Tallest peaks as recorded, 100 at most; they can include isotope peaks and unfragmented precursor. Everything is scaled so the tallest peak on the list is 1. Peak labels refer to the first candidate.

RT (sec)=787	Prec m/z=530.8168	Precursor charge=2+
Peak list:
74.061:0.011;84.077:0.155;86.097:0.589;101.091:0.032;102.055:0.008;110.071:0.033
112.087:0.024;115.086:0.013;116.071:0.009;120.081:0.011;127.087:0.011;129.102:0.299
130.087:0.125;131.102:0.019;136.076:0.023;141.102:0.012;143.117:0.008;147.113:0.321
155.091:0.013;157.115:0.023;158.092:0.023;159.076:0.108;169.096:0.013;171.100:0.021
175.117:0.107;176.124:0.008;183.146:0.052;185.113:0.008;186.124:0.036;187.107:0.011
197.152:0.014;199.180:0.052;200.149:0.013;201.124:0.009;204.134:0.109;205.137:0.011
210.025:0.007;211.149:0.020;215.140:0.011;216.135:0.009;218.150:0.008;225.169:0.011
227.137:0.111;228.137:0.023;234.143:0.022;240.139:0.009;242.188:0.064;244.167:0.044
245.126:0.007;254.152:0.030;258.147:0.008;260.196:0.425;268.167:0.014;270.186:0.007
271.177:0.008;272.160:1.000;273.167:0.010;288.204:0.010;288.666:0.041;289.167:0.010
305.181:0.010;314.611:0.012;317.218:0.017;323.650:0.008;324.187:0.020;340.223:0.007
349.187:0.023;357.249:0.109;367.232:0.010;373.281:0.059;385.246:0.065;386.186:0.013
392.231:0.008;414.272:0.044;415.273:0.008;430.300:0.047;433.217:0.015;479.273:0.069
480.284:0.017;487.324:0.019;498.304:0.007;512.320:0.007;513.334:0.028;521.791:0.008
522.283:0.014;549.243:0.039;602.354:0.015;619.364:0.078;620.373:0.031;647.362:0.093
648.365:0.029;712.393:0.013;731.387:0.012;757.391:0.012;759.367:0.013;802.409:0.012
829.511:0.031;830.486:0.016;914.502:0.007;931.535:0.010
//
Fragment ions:
ion	m/z
imm L/I	86.097
y1	147.113
y1-H2O	129.102
y1-NH3	130.087
y2	204.134
b7	647.362
a7	619.364
b5	479.273
y4	414.272
b6^2	288.666
y2-H2O	186.124
a7+i	620.373
b7+i	648.365
imm R-NH3	112.087
int PPGP	349.187
b7^2	324.187
y3	317.218
int PLG	268.167
a2	200.149
y2-NH3	187.107
y2+i	205.137
b6^2+i	289.167
b5^2	240.139
y4+i	415.273
Sequence: RAPPGPAPLGK, probability 99%
PTMs: none | Molecular formula: C48H81N15O12 | Theoretical neutral mass: 1059.6189 Da | Matched intensity: 38% | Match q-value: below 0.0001 | Protein match: Protein MGARP (Mgarp, Q8VI64) | Protein positions: 16-26 | Taxon: Mus musculus

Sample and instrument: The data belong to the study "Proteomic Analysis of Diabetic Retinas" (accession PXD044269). Organism(s): Mus musculus. Sample conditions: strain: C57BL/6J; material: retina; extract: global proteome (no glycan enrichment). The protease used was trypsin. MS used: LTQ Orbitrap Velos.